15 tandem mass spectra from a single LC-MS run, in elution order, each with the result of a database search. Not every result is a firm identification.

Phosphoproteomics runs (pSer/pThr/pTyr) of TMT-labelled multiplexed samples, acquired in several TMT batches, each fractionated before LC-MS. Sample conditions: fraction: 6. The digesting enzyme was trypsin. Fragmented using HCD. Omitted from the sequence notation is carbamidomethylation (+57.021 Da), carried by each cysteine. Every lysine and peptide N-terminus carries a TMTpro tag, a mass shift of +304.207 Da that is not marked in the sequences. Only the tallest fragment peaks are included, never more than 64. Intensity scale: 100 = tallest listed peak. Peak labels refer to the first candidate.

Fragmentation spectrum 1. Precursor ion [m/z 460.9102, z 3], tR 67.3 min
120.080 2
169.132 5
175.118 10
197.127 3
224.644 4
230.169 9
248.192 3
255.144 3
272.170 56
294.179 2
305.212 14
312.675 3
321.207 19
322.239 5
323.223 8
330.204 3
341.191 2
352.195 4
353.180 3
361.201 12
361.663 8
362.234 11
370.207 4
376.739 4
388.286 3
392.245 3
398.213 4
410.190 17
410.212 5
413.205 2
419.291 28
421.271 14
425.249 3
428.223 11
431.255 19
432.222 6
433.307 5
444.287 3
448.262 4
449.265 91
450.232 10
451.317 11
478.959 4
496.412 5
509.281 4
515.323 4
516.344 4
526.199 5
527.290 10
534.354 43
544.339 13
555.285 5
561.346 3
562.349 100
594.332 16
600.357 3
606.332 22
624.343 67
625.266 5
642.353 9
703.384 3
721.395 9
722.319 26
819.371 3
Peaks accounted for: 562.35 -> b3; 449.27 -> b2; 624.34 -> y6-H3PO4; 272.17 -> y2; 534.35 -> a3; 722.32 -> y6; 431.26 -> b2-H2O; 410.19 -> y7++; 421.27 -> a2; 305.21 -> tag ion; 544.34 -> b3-H2O; 361.20 -> y7-H3PO4++; 428.22 -> y4-H3PO4; 362.23 -> b1; 175.12 -> y1; 527.29 -> y5-H3PO4; 721.40 -> y7-H3PO4; 361.66 -> y6++; 625.27 -> y5; 526.20 -> y4; 169.13 -> internal PV-CO; 197.13 -> internal PV; 312.68 -> y6-H3PO4++; 255.14 -> y2-NH3; 819.37 -> y7; 341.19 -> y3-H3PO4; 294.18 -> internal PPV
First choice: GSLPPVSS(+79.97)PR [fairly confident]
Mods: phosphorylation on S8; Formula: C51[13C]7H99N14[15N]2O20P; Cleavages seen: 8 of 9; Neutral mass: 1379.709 Da

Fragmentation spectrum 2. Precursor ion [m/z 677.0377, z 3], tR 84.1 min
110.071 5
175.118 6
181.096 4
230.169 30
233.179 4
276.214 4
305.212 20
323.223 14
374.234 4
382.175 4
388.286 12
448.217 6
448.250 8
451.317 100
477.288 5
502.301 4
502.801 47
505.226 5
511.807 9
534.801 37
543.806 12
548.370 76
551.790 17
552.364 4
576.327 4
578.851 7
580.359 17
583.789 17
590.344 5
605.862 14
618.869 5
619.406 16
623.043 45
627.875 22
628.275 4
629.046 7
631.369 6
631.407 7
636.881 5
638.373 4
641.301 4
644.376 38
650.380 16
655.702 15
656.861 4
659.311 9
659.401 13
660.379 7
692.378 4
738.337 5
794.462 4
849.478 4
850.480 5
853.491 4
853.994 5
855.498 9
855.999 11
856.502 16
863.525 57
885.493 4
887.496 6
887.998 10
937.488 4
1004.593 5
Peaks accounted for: 451.32 -> y1; 548.37 -> y2; 863.53 -> y5; 644.38 -> precursor-H3PO4+++; 534.80 -> b4-H3PO4++; 305.21 -> tag ion; 583.79 -> b4++; 619.41 -> y3; 655.70 -> precursor-CH4SO+++; 477.29 -> b3-H3PO4++; 692.38 -> b7-H3PO4++; 656.86 -> b6-H3PO4++
First choice: M(+15.99)KS(+79.97)DPFAPK [confident]
Mods: oxidation on M1 and phosphorylation on S3; Formula: C70[13C]21H149N14[15N]6O26PS; Cleavages seen: 4 of 8; Neutral mass: 2028.091 Da

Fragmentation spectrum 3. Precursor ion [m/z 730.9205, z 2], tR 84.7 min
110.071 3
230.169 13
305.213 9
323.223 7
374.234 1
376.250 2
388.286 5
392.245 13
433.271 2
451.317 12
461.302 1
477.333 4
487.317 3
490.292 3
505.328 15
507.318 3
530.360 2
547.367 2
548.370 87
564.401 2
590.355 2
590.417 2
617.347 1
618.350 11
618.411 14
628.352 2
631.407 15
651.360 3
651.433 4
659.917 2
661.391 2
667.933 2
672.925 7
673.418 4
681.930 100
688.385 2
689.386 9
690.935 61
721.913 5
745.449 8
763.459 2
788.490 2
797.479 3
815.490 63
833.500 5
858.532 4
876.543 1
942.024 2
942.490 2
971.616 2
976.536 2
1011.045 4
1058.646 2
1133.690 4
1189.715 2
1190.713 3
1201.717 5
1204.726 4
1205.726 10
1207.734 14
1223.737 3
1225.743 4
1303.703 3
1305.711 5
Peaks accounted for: 681.93 -> precursor-H3PO4++; 548.37 -> y2; 815.49 -> b5-H3PO4; 631.41 -> y3-H3PO4; 505.33 -> b2; 618.41 -> b3; 392.25 -> b1; 451.32 -> y1; 305.21 -> tag ion; 745.45 -> y4-H3PO4; 721.91 -> precursor-H2O++; 477.33 -> a2; 858.53 -> y5-H3PO4; 487.32 -> b2-H2O; 530.36 -> y2-H2O; 971.62 -> y6-H3PO4; 590.42 -> a3
First choice: SILNT(+79.97)PK [confident]
Mods: phosphorylation on T5; Formula: C50[13C]14H112N11[15N]4O20P; Cleavages seen: 5 of 6; Neutral mass: 1459.826 Da

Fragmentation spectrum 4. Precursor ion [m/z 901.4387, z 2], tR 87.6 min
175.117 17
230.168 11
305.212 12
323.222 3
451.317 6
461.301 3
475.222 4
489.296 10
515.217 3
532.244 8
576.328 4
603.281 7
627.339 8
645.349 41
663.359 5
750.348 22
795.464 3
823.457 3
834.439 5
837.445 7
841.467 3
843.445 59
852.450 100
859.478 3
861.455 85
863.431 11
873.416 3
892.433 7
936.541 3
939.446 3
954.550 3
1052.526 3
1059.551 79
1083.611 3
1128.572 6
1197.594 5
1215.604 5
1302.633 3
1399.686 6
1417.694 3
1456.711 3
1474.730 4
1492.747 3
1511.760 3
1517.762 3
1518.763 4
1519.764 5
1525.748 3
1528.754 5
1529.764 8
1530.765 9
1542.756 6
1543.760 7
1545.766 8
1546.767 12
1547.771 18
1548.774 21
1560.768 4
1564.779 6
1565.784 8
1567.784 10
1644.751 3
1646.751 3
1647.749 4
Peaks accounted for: 852.45 -> precursor-H3PO4++; 1059.55 -> y10; 645.35 -> b4-H3PO4; 750.35 -> y7; 175.12 -> y1; 305.21 -> tag ion; 863.43 -> y8; 489.30 -> b2; 532.24 -> y5; 892.43 -> precursor-H2O++; 603.28 -> y6; 1128.57 -> y11-H3PO4; 1215.60 -> y12-H3PO4; 576.33 -> b3; 475.22 -> y4; 1052.53 -> b7; 1302.63 -> y13-H3PO4; 841.47 -> b6-H3PO4; 515.22 -> y5-NH3; 939.45 -> b6; 954.55 -> b7-H3PO4; 461.30 -> a2
First choice: PSSS(+79.97)PVIFAGGQDR [confident]
Mods: phosphorylation on S4; Formula: C69[13C]7H122N19[15N]2O27P; Cleavages seen: 9 of 13; Neutral mass: 1800.863 Da

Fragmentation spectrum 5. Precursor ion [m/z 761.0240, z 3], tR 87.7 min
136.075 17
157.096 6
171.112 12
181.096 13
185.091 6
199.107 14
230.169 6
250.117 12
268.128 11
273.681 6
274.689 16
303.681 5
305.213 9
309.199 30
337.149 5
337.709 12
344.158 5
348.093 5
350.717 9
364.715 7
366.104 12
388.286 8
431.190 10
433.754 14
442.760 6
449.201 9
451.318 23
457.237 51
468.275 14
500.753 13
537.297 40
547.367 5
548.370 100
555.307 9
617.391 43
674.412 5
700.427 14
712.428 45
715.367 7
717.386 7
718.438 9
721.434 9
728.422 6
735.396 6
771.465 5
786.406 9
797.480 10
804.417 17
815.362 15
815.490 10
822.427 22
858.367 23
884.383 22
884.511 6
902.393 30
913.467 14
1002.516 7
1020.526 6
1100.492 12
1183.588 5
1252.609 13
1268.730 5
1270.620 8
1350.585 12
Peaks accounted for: 548.37 -> y2; 457.24 -> y5++; 617.39 -> y3-H3PO4; 537.30 -> b2-H3PO4; 902.39 -> b5-H2O; 309.20 -> y3-H3PO4++; 451.32 -> y1; 822.43 -> b5-H3PO4; 136.08 -> Imm-Y; 274.69 -> y2++; 815.36 -> b4-H2O; 199.11 -> internal PT; 913.47 -> y5; 468.28 -> b1; 500.75 -> y6++; 181.10 -> internal PT-H2O; 366.10 -> internal S(+79.97)PT; 171.11 -> internal PT-CO; 1350.59 -> b9-H2O; 1100.49 -> b7-H2O; 815.49 -> y5-H3PO4; 718.44 -> y4-H3PO4; 449.20 -> internal SPTY; 305.21 -> tag ion; 1270.62 -> b9-H3PO4; 715.37 -> y3; 157.10 -> internal SP-CO; 185.09 -> internal SP; 735.40 -> b4-H3PO4; 1020.53 -> b7-H3PO4; 1183.59 -> b8-H3PO4; 348.09 -> internal S(+79.97)PT-H2O
First choice: YS(+79.97)PTSPTYSPTS(+79.97)PK [leaning]; YSPTS(+79.97)PTYSPTS(+79.97)PK [doubtful]
The site of the modification is ambiguous.
Neutral mass: 2280.050 Da

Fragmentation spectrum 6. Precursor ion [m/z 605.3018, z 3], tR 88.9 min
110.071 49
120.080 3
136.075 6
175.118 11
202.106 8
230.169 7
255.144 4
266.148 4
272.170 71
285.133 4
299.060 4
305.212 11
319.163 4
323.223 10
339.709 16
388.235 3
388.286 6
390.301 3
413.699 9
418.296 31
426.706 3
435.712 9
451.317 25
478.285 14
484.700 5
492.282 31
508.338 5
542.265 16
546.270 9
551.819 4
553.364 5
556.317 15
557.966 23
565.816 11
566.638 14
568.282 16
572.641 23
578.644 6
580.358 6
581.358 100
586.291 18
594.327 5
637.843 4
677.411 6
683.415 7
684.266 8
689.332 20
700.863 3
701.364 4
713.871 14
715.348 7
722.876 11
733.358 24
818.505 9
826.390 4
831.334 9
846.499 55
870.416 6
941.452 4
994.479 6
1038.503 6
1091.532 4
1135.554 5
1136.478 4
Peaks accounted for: 581.36 -> b2; 272.17 -> y2; 846.50 -> b5; 110.07 -> Imm-H; 492.28 -> b6++; 418.30 -> b1; 733.36 -> y7-H3PO4; 572.64 -> precursor-H3PO4+++; 586.29 -> y6-H3PO4; 568.28 -> y11-H3PO4++; 305.21 -> tag ion; 565.82 -> b7++; 722.88 -> b11-H3PO4++; 175.12 -> y1; 831.33 -> y7; 435.71 -> y8-H3PO4++; 818.51 -> a5; 684.27 -> y6; 1038.50 -> y10-H3PO4; 870.42 -> y8-H3PO4; 136.08 -> Imm-Y; 594.33 -> b8++; 1135.55 -> y11-H3PO4; 484.70 -> y8++; 553.36 -> a2; 266.15 -> internal PPA; 285.13 -> internal HF; 941.45 -> y9-H3PO4; 255.14 -> y2-NH3; 1136.48 -> y10; 637.84 -> b9++; 120.08 -> Imm-F; 390.30 -> a1
First choice: LYPPAHFGSTS(+79.97)PR [fairly confident]
Mods: phosphorylation on S11; Formula: C74[13C]7H122N19[15N]2O24P; Cleavages seen: 10 of 12; Neutral mass: 1812.884 Da

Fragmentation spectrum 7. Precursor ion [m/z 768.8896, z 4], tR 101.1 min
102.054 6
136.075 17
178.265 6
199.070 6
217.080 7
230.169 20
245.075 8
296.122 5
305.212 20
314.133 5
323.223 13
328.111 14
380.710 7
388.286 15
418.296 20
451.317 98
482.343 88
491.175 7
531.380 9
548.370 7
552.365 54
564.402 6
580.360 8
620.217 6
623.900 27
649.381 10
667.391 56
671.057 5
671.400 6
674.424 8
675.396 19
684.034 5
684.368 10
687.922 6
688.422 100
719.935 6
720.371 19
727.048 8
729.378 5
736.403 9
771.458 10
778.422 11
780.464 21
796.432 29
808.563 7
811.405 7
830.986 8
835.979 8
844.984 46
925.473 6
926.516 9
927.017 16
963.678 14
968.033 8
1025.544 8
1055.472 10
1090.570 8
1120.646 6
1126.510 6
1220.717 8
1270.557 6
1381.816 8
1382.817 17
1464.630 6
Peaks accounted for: 688.42 -> b7++; 451.32 -> y1; 482.34 -> b3++; 667.39 -> y3; 552.37 -> y2; 844.98 -> b10++; 796.43 -> y4; 623.90 -> b6++; 780.46 -> b9++; 418.30 -> b1; 305.21 -> tag ion; 136.08 -> Imm-Y; 927.02 -> b11++ isotope; 963.68 -> b3; 778.42 -> y4-H2O; 771.46 -> b9-H2O++; 649.38 -> y3-H2O; 926.52 -> b11++; 531.38 -> b2; 245.08 -> internal DE; 1025.54 -> b13-H3PO4++; 835.98 -> b10-H2O++; 968.03 -> b12-H3PO4++; 217.08 -> internal SE; 925.47 -> y5; 102.05 -> Imm-E; 199.07 -> internal SE-H2O; 314.13 -> internal EPS; 296.12 -> internal EPS-H2O
First choice: LLKPGEEPSEYT(+79.97)DEEDTK [leaning]; LLKPGEEPS(+79.97)EYTDEEDTK [doubtful]
The site of the modification is ambiguous.
Neutral mass: 3071.529 Da

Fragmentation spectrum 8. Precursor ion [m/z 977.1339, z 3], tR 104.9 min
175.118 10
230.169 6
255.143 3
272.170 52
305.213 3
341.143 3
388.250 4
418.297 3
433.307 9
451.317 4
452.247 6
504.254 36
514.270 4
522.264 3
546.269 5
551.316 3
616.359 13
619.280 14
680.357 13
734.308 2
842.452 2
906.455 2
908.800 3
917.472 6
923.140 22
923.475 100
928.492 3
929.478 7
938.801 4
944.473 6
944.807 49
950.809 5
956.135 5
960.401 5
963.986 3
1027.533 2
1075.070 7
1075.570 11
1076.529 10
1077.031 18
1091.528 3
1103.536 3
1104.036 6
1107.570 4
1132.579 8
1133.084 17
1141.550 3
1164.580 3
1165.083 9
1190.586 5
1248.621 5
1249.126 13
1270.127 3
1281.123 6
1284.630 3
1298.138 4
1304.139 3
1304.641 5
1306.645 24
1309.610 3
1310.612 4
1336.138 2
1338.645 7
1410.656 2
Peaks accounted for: 272.17 -> y2; 504.25 -> y4-H3PO4; 1077.03 -> y19-H3PO4++ isotope; 619.28 -> y5-H3PO4; 616.36 -> b3-CH4SO; 680.36 -> b3; 1076.53 -> y19-H3PO4++; 175.12 -> y1; 452.25 -> b1; 944.47 -> precursor-H3PO4+++; 960.40 -> y8-H3PO4; 1190.59 -> b8; 341.14 -> internal PEN; 551.32 -> b2; 305.21 -> tag ion; 1164.58 -> b18++; 1091.53 -> b7; 255.14 -> y2-NH3; 734.31 -> y6-H3PO4; 842.45 -> b5-CH4SO; 1027.53 -> b7-CH4SO; 906.46 -> b5
First choice: M(+15.99)VEPENAVTITPLRPEDDYS(+79.97)PR [confident]
Mods: oxidation on M1 and phosphorylation on S20; Formula: C117[13C]7H199N30[15N]2O45PS; Cleavages seen: 9 of 21; Neutral mass: 2928.380 Da

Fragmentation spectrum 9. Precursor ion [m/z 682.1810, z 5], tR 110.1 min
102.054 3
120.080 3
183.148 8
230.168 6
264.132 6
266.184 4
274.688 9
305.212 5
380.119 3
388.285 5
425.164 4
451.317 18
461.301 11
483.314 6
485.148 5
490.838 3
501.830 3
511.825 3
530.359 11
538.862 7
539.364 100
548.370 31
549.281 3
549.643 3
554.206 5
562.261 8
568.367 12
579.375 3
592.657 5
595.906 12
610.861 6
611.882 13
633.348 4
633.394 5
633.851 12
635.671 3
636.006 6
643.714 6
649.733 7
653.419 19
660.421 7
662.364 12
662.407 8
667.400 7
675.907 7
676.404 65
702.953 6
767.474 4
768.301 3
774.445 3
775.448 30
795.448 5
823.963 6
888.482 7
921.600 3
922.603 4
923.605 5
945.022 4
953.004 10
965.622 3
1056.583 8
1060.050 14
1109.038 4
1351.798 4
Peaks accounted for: 539.36 -> y4++; 548.37 -> y2; 653.42 -> y6++; 451.32 -> y1; 595.91 -> y5++; 568.37 -> b5++; 530.36 -> y2-H2O; 274.69 -> y2++; 483.31 -> b3++; 702.95 -> y7++; 305.21 -> tag ion; 767.47 -> y8++; 511.83 -> b4++; 490.84 -> y3++; 102.05 -> Imm-E; 965.62 -> b3
First choice: LKN(+0.98)GLS(+79.97)QPSEEEVDIPKPK as its M+1 isotope [fairly confident]
Mods: deamidation on N3 and phosphorylation on S6; Formula: C124[13C]28H254N27[15N]8O48P; Cleavages seen: 11 of 18; Neutral mass: 3405.869 Da (M+1 peak)

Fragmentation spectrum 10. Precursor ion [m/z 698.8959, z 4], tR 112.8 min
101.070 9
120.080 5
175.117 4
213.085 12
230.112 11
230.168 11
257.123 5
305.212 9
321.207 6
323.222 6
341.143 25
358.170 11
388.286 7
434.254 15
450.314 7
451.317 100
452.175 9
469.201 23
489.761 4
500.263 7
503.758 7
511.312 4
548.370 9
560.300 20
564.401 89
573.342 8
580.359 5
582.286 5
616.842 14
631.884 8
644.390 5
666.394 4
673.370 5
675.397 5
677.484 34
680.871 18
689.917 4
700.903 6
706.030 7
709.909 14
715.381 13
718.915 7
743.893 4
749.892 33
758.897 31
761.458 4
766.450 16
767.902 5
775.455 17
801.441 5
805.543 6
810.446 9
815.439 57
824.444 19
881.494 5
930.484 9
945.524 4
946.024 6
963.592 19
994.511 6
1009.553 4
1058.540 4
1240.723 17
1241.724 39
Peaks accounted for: 451.32 -> y1; 564.40 -> y2; 815.44 -> b11-H2O++; 1241.72 -> y8-NH3; 677.48 -> y3; 758.90 -> b10-H2O++; 341.14 -> internal PDQ; 469.20 -> internal PDQQ; 560.30 -> b6++; 824.44 -> b11++; 680.87 -> b8++; 775.46 -> b11-H3PO4++; 616.84 -> b7++; 715.38 -> b9-H2O++; 213.09 -> internal PD; 101.07 -> Imm-Q; 930.48 -> b13++; 305.21 -> tag ion; 631.88 -> b8-H3PO4++; 573.34 -> y7++; 718.92 -> b10-H3PO4++; 503.76 -> b5++; 706.03 -> b15+++; 805.54 -> y4; 994.51 -> b14++; 946.02 -> b14-H3PO4++ isotope; 767.90 -> b10++; 881.49 -> b13-H3PO4++; 675.40 -> b9-H3PO4++; 582.29 -> internal PDQQL; 257.12 -> internal QQ; 1058.54 -> b15++; 511.31 -> b6-H3PO4++; 945.52 -> b14-H3PO4++; 1009.55 -> b15-H3PO4++
First choice: RQS(+79.97)HLLLQSSLPDQQLLK [leaning]; RQS(+79.97)HLLLQSSIPDQQLLK [doubtful]
Leucine and isoleucine cannot be told apart here.
Neutral mass: 2791.554 Da

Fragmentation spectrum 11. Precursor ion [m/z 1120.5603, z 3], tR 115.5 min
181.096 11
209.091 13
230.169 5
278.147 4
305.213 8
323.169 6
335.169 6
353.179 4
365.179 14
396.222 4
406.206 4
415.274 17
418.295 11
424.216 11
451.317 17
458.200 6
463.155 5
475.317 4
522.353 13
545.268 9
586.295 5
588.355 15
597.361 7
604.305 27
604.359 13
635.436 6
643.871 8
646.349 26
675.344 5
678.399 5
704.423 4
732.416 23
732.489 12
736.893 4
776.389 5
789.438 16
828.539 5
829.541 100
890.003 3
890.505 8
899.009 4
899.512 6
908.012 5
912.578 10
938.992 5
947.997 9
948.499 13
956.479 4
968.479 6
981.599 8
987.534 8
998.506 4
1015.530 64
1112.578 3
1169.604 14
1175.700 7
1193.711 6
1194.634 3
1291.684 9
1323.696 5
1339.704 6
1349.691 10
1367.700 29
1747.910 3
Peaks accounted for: 829.54 -> y5; 1015.53 -> b7; 1367.70 -> b11; 646.35 -> y9++; 732.42 -> b4; 451.32 -> y1; 415.27 -> y5++; 789.44 -> b5; 1169.60 -> b9; 604.36 -> b3; 522.35 -> y2; 948.50 -> y15-H3PO4++ isotope; 732.49 -> y4; 424.22 -> internal TPPQ; 418.30 -> b1; 912.58 -> y6-H3PO4; 1349.69 -> b11-H2O; 948.00 -> y15-H3PO4++; 1291.68 -> y9; 987.53 -> a7; 305.21 -> tag ion; 597.36 -> y9-H3PO4++; 1339.70 -> a11; 635.44 -> y3; 323.17 -> internal PPQ; 1193.71 -> y9-H3PO4; 463.16 -> internal PPST(+79.97); 998.51 -> b7-NH3; 704.42 -> a4; 353.18 -> internal PGPT; 475.32 -> b2; 1194.63 -> y8; 1112.58 -> b8
First choice: LGEQGPEPGPTPPQT(+79.97)PTPPST(+79.97)PPLAK [tentative]; LGEQGPEPGPTPPQTPT(+79.97)PPST(+79.97)PPLAK [tentative]; LGEQGPEPGPT(+79.97)PPQTPTPPST(+79.97)PPLAK [doubtful]
The site of the modification is ambiguous.
Neutral mass: 3358.659 Da

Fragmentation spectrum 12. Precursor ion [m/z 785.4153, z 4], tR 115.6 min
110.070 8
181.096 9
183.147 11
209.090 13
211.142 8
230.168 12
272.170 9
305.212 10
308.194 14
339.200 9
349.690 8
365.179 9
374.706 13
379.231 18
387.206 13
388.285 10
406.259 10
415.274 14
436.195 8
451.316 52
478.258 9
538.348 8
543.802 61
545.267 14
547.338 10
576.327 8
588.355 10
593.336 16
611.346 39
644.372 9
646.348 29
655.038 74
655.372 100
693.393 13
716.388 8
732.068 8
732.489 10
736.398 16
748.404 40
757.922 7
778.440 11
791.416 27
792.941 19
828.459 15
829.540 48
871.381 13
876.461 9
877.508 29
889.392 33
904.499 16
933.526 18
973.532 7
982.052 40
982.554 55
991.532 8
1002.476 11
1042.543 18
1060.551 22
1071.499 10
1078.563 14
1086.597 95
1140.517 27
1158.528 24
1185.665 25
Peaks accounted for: 655.37 -> y15+++ isotope; 1086.60 -> y6; 655.04 -> y15+++; 543.80 -> y6++; 982.55 -> y15++ isotope; 451.32 -> y1; 748.40 -> y3; 982.05 -> y15++; 611.35 -> y2; 889.39 -> b6; 791.42 -> b6-H3PO4; 1185.67 -> y7; 1158.53 -> b9-H2O; 792.94 -> y11++; 933.53 -> y14++; 379.23 -> internal PPLA; 593.34 -> y7++; 904.50 -> b7-H3PO4; 828.46 -> y12++; 308.19 -> internal PPL; 1078.56 -> b9-H3PO4; 374.71 -> y3++; 693.39 -> y9++; 871.38 -> b6-H2O; 183.15 -> internal PL-CO; 1002.48 -> b7; 305.21 -> tag ion; 406.26 -> b1; 1071.50 -> b8-H2O; 339.20 -> internal PLQ; 876.46 -> y4; 576.33 -> b3-H3PO4; 211.14 -> internal PL; 110.07 -> Imm-H; 991.53 -> b8-H3PO4; 973.53 -> y15-NH3++
First choice: TTS(+79.97)GTGLSSPPLAAQTVVPLQHCK [tentative]; TT(+79.97)SGTGLSSPPLAAQTVVPLQHCK [tentative]
The site of the modification is ambiguous.
Neutral mass: 3137.632 Da

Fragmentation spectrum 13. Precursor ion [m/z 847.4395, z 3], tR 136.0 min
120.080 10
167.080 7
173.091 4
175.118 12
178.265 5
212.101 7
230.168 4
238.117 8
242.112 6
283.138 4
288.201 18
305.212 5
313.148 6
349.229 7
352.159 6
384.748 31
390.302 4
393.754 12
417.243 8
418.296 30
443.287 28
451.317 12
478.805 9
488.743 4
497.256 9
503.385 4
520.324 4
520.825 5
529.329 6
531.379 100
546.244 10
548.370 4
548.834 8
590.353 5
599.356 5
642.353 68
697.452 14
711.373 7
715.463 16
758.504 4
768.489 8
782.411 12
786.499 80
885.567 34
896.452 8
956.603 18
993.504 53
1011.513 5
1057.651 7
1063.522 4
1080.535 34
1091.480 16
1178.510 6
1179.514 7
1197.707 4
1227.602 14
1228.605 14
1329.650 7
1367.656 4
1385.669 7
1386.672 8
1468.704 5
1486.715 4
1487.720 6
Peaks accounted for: 531.38 -> b2; 786.50 -> b5; 642.35 -> y6; 993.50 -> y10-H3PO4; 1080.54 -> y11-H3PO4; 885.57 -> b6; 418.30 -> b1; 288.20 -> y2; 956.60 -> b7; 715.46 -> b4; 1091.48 -> y10; 1228.61 -> y12-H3PO4 isotope; 697.45 -> b4-H2O; 1227.60 -> y12-H3PO4; 175.12 -> y1; 782.41 -> y8-H3PO4; 546.24 -> y10++; 120.08 -> Imm-F; 497.26 -> y10-H3PO4++; 768.49 -> b5-H2O; 1386.67 -> y14-H3PO4 isotope; 896.45 -> y9-H3PO4; 417.24 -> y3; 212.10 -> internal PN; 711.37 -> y7-H3PO4; 1057.65 -> b8; 1179.51 -> y11 isotope; 1385.67 -> y14-H3PO4; 1487.72 -> y15-H3PO4 isotope; 1178.51 -> y11; 305.21 -> tag ion; 390.30 -> a1; 1197.71 -> b10-H2O; 1486.72 -> y15-H3PO4; 503.39 -> a2; 173.09 -> internal AT; 758.50 -> a5; 283.14 -> internal PNA
First choice: LIPSAVATGTFSPNAS(+79.97)PGAEIR [confident]
Mods: phosphorylation on S16; Formula: C103[13C]7H180N27[15N]2O37P; Cleavages seen: 13 of 21; Neutral mass: 2539.297 Da

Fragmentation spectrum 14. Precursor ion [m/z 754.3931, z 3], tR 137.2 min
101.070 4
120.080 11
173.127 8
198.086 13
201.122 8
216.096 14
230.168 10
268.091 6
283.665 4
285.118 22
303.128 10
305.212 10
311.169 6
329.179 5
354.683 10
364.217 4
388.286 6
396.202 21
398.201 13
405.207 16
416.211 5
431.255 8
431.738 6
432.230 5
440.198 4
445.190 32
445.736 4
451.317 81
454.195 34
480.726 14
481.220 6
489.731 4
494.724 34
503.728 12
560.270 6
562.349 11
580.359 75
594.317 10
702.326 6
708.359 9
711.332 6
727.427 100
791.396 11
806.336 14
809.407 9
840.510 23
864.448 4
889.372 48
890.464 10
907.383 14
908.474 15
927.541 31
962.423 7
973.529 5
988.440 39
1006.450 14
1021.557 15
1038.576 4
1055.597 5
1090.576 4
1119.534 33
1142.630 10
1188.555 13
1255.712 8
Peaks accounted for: 727.43 -> y3; 451.32 -> y1; 580.36 -> y2; 889.37 -> b5-H2O; 988.44 -> b6-H2O; 1119.53 -> b7; 927.54 -> y5; 840.51 -> y4; 285.12 -> internal SQS-H2O; 908.47 -> b6-H3PO4; 1021.56 -> b7-H3PO4; 806.34 -> b4; 907.38 -> b5; 216.10 -> internal NT; 1006.45 -> b6; 198.09 -> internal NT-H2O; 1188.56 -> b8-H2O; 120.08 -> Imm-F; 562.35 -> y2-H2O; 305.21 -> tag ion; 1142.63 -> y7; 594.32 -> b3-H3PO4; 303.13 -> internal SQS; 708.36 -> b4-H3PO4; 809.41 -> b5-H3PO4; 201.12 -> internal TV; 173.13 -> internal TV-CO; 1255.71 -> y8; 431.26 -> b2-H3PO4; 311.17 -> internal LSQ-H2O; 1055.60 -> y6; 416.21 -> internal LSQS; 329.18 -> internal LSQ; 101.07 -> Imm-Q; 1038.58 -> y6-NH3; 364.22 -> y3++
First choice: GS(+79.97)YNTVLSQSLFEK [fairly confident]
Mods: phosphorylation on S2; Formula: C86[13C]14H160N19[15N]4O33P; Cleavages seen: 10 of 13; Neutral mass: 2260.157 Da

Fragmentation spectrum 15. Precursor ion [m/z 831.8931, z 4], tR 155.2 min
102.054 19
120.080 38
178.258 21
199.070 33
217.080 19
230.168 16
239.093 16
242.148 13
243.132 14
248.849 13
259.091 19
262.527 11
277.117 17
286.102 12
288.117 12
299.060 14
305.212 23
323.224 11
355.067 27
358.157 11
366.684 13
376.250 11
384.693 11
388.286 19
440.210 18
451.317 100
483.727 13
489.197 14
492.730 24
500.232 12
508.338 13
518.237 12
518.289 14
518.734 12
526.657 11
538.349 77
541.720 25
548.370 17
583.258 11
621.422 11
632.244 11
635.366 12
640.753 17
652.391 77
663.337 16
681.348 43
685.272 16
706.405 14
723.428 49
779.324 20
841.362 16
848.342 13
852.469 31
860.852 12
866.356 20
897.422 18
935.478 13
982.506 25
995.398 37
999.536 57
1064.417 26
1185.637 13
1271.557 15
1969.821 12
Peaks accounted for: 451.32 -> y1; 538.35 -> y2; 652.39 -> y3; 999.54 -> y6; 723.43 -> y4; 681.35 -> b4-H3PO4; 120.08 -> Imm-F; 995.40 -> b6; 199.07 -> internal SE-H2O; 852.47 -> y5; 1064.42 -> b7-H2O; 982.51 -> y6-NH3; 305.21 -> tag ion; 779.32 -> b4; 866.36 -> b5; 102.05 -> Imm-E; 217.08 -> internal SE; 259.09 -> internal EE; 897.42 -> b6-H3PO4; 277.12 -> internal FE; 1271.56 -> b10-H3PO4; 706.41 -> y4-NH3; 243.13 -> internal LE; 518.29 -> b3-H3PO4; 1185.64 -> y8; 242.15 -> internal QL; 848.34 -> b5-H2O; 635.37 -> y3-NH3; 500.23 -> internal QLEE; 288.12 -> internal SEA; 358.16 -> internal EEV
First choice: GS(+79.97)SYSESSEAAQLEEVTSVFEANSK [tentative]; GSS(+79.97)YSESSEAAQLEEVTSVFEANSK [tentative]
The site of the modification is ambiguous.
Neutral mass: 3323.543 Da